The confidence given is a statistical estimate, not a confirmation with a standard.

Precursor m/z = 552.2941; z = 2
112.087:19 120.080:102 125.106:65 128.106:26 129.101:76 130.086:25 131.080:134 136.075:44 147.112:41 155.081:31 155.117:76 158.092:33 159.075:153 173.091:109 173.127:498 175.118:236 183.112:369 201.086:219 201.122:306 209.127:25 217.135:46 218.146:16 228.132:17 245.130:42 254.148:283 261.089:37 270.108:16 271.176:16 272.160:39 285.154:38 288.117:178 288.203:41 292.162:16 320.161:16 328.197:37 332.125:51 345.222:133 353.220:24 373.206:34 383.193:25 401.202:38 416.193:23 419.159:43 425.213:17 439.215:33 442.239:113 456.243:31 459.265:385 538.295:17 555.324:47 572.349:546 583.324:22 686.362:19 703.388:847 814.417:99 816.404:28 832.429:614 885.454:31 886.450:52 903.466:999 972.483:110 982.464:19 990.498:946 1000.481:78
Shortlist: {"LSAEMLNGIR": "99%"}
PTMs: none | Formula: C46H82N14O15S | Calculated monoisotopic mass: 1102.5805 Da | Share of listed intensity explained: 90% | Backbone bonds with an ion: 9 of 9 | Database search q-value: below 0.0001 | Measured neutral mass: 1102.574 Da | Order taken from the database: none
Assignments:
ion	m/z
Imm-R-NH3	112.09
int SA-CO	131.08
y1-NH3	158.09
int SA	159.08
int AE-CO	173.09
a2	173.13
y1	175.12
b2-H2O	183.11
int AE	201.09
b2	201.12
int ML-CO	217.14
int LN	228.13
int ML	245.13
b3-H2O	254.15
int EM	261.09
int SAE-H2O	270.11
y2-NH3	271.18
b3	272.16
int LNG	285.15
int SAE	288.12
y2	288.20
y3-NH3	328.20
int AEM	332.13
y3	345.22
a4	373.21
b4-H2O	383.19
b4	401.20
int MLNG	416.19
int SAEM	419.16
y4-NH3	442.24
y4	459.27
y5-NH3	555.32
y5	572.35
y6-NH3	686.36
y6	703.39
y7-H2O	814.42
y7	832.43
y8-H2O	885.45
y8	903.47
y9-H2O	972.48
y9	990.50

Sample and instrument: Peptides were generated by digestion with trypsin. Instrument: Orbitrap Exploris 480 (fragmentation by HCD).